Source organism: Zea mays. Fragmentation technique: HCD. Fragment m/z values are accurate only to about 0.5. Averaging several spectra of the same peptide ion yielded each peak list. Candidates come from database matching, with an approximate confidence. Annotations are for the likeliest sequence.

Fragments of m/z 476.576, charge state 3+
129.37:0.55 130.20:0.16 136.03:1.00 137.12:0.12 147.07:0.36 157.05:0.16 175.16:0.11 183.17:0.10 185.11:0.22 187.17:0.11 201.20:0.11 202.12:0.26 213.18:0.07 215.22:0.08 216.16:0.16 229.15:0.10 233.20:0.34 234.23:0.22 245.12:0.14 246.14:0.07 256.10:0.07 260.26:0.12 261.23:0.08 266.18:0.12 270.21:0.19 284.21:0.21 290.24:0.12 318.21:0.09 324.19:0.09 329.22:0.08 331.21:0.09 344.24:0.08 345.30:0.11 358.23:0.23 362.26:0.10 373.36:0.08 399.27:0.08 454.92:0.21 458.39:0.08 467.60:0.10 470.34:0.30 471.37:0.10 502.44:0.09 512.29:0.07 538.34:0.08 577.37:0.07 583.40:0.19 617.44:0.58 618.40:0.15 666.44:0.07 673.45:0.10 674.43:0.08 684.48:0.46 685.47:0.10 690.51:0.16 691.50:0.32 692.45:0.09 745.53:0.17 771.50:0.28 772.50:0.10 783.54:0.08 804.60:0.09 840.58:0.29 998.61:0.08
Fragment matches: 147.07 y1 +K; 284.21 y2 +H; 470.34 y4 +GE; 583.40 y5 +L; 684.48 y6 +T; 783.54 y7 +V; 840.58 y8 +G; 998.61 y10 +SA; 202.12 b2 +SN; 666.44 y6-18; 185.11 b2-17; 471.37 y4 M+1; 685.47 y6 M+1
Proposed peptide: SNLDSAGVTLGEHK 99%
Mods: none
Theoretical neutral mass: 1426.7052 Da
Matched intensity: 25%
Bond coverage: 9 of 13
Residues the ladder does not order: S1-N2, L3-D4, S5-A6, G11-E12